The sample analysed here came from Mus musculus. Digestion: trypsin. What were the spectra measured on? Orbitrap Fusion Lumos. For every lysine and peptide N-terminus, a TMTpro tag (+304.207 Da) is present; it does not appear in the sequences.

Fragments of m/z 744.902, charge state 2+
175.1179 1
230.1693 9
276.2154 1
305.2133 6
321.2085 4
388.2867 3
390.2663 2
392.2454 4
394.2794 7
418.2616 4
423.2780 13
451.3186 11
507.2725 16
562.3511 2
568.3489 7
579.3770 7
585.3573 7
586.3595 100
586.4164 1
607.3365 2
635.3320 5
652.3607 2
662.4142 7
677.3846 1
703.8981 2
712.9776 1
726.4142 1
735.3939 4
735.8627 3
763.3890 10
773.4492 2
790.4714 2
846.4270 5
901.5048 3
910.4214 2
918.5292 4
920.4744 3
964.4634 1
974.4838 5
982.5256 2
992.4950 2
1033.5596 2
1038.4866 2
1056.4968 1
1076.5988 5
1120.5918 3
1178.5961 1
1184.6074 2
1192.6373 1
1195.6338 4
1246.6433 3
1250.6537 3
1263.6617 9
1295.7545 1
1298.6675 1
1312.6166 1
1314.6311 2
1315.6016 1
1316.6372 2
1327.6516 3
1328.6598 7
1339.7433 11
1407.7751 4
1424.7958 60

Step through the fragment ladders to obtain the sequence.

Charge 2+ and m/z 744.902 put the neutral mass of the precursor at 1487.789 Da.

Start at 19.018 (water plus a proton) and follow the y series from the C-terminus:
y1 451.3186: +432.3008 = K(+304.21)
y2 579.3770: +128.0584 = Q
y3 726.4142: +147.0372 = M(+15.99)
y5 982.5256: +256.1114 = a mass that would fit Q + Q
From the last y ion up to MH+: 506.27 = a gap (could be A + M, or C + V, or D + S, after taking off the terminal +304.21, in either order)

In the b series, reading runs from the N-terminus and begins at a proton (1.007):
b1 392.2454: +391.2381 = S with the terminal +304.21
b2 507.2725: +115.0271 = D
b3 635.3320: +128.0595 = Q
b4 763.3890: +128.0570 = Q
b5 910.4214: +147.0324 = M(+15.99)
b6 1038.4866: +128.0652 = Q
Delta (MH+ - H2O - last b): 432.30 = K(+304.21)

Peptide: SDQQM[Oxidation]QK | calculated mass: 1487.790 Da.

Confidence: 0.99
Peak labels: y1 451.3186, y2 579.3770, y3 726.4142, y5 982.5256, b1 392.2454, b2 507.2725, b3 635.3320, b4 763.3890, b5 910.4214, b6 1038.4866, y2-NH3 562.3511, y3-CH4SO 662.4142, y4-CH4SO 790.4714, y5-CH4SO 918.5292, y6-CH4SO 1033.5596, b5-CH4SO 846.4270, b6-CH4SO 974.4838, a3 607.3365, a4 735.3939, intact tag 305.2133